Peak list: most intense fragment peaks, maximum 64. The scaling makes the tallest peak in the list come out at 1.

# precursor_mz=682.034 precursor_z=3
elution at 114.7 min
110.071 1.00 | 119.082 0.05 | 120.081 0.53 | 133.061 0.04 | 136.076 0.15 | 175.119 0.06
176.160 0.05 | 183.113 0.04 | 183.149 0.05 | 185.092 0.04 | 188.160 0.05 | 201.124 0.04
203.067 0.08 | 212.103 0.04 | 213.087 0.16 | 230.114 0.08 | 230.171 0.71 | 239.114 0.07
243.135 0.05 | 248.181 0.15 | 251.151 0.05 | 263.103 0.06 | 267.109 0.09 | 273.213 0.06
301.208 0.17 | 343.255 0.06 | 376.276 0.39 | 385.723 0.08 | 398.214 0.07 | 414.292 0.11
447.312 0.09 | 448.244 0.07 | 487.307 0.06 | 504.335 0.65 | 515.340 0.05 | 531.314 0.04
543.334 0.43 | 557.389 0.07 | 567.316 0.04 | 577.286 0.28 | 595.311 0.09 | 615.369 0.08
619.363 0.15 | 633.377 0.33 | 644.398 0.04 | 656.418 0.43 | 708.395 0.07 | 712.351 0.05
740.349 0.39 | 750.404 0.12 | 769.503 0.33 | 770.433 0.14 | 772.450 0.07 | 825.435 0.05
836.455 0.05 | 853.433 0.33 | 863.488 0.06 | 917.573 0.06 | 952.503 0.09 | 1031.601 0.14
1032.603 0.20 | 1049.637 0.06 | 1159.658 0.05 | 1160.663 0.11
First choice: [TMT6plex]-TMDYLVTQIMDQK[TMT6plex]
Probability correct: 0.99
Modifications: a TMT 6/10/11-plex tag on the N-terminus and a TMT 6/10/11-plex tag on K13 | Chemical formula: C84[13C]8H152N18[15N]2O27S2 | Theoretical neutral mass: 2043.0786 Da | Matched intensity: 35% | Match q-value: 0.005 | Observed mass: 2043.080 Da | Residues whose order the peaks leave open: T1-D3, T7-Q8
Ion assignments:
y1 +K[TMT6plex]	376.28
y2 +Q	504.34
y3 +D	619.36
y4 +M	750.40
y5 +I	863.49
b3 +[TMT6plex]-TMD	577.29
b4 +Y	740.35
b5 +L	853.43
b6 +V	952.50
y2-NH3	487.31
a4	712.35
a5	825.44
imm Y	136.08
intact tag	230.17

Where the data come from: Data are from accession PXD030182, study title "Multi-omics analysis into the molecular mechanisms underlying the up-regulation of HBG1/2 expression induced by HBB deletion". Material from Homo sapiens was analysed. Conditions of this sample: strain: HUDEP2; material: cells; mixed conditions: wild type and HBB knockout. The digesting enzyme was trypsin. Note that the data were acquired on LTQ Orbitrap with HCD fragmentation.